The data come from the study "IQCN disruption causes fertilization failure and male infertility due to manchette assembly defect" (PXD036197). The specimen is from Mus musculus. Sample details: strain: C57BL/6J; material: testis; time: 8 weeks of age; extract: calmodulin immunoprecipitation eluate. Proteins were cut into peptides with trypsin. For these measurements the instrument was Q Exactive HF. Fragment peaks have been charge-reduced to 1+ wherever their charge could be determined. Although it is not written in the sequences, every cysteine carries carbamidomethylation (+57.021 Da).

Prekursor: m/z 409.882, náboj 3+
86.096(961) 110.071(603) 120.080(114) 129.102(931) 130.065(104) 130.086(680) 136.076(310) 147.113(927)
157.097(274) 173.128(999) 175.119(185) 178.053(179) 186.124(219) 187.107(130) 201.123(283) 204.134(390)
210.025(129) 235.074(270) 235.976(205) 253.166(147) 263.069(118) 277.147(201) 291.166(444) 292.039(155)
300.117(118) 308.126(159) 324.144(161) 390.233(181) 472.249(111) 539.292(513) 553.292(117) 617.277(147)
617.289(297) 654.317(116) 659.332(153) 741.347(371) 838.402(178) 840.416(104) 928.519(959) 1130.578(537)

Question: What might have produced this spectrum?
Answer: PSDLRPGDVSGK, high

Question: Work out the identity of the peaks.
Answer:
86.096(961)[L/I immonium] 110.071(603)[?] 120.080(114)[?] 129.102(931)[y1-H2O] 130.065(104)[?] 130.086(680)[y1-NH3] 136.076(310)[?] 147.113(927)[y1]
157.097(274)[a2] 173.128(999)[?] 175.119(185)[?] 178.053(179)[?] 186.124(219)[y2-H2O] 187.107(130)[y2-NH3] 201.123(283)[?] 204.134(390)[y2]
210.025(129)[?] 235.074(270)[?] 235.976(205)[?] 253.166(147)[?] 263.069(118)[?] 277.147(201)[?] 291.166(444)[y3] 292.039(155)[?]
300.117(118)[b3] 308.126(159)[?] 324.144(161)[?] 390.233(181)[y4] 472.249(111)[internal SDLR] 539.292(513)[?] 553.292(117)[?] 617.277(147)[?]
617.289(297)[?] 654.317(116)[?] 659.332(153)[y7] 741.347(371)[?] 838.402(178)[b8] 840.416(104)[?] 928.519(959)[y9] 1130.578(537)[y11]

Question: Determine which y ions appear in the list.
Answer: y1, y2, y3, y4, y7, y9 and y11.